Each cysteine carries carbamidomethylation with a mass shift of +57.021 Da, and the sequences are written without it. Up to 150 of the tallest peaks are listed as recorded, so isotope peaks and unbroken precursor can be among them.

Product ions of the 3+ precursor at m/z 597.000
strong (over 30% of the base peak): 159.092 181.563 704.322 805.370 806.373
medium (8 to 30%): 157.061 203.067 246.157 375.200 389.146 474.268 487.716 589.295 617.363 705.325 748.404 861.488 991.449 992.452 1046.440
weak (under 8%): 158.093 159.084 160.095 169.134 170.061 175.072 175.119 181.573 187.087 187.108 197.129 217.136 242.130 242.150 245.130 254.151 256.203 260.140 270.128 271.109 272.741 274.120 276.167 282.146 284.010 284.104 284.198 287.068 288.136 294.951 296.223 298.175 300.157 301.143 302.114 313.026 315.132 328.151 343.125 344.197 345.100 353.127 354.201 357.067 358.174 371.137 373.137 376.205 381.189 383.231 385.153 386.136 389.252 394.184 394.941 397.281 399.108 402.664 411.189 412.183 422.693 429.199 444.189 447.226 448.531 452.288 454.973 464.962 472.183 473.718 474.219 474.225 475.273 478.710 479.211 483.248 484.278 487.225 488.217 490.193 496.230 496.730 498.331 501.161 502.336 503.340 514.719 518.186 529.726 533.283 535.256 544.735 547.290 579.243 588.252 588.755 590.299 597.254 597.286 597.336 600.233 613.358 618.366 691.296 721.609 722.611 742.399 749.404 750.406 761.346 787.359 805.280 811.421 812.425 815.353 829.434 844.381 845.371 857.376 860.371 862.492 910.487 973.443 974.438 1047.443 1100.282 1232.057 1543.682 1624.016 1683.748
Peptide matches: {"K[Acetyl]LITDESVLMDLLTR": "90%"}
Modified residues: acetylation on K1; Monoisotopic mass: 1787.9703 Da; Cleavages seen: 13 of 14; From protein: E3 ubiquitin-protein ligase TOM1 (TOM1, Q03280); Position in protein: 2608-2622; Precursor neutral mass: 1787.978 Da
Ion assignments: 175.119: y1; 276.167: y2; 389.252: y3; 502.336: y4; 617.363: y5; 748.404: y6; 861.488: y7; 284.198: b2; 397.281: b3; 498.331: b4; 613.358: b5; 742.399: b6; 829.434: b7; 158.093: y1-17; 298.175: b5-18^2; 811.421: b7-18; 910.487: b8-18; 256.203: a2; 503.340: y4 13C; 618.366: y5 13C; 749.404: y6 13C; 750.406: y6 13C2; 812.425: b7-18 13C; 862.492: y7 13C

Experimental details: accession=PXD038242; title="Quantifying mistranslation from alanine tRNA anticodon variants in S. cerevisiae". Taxonomy: Saccharomyces cerevisiae. The sample: material: cells; medium: medium lacking leucine and uracil. Protease used: trypsin. How were the spectra acquired? On Orbitrap Eclipse, using HCD.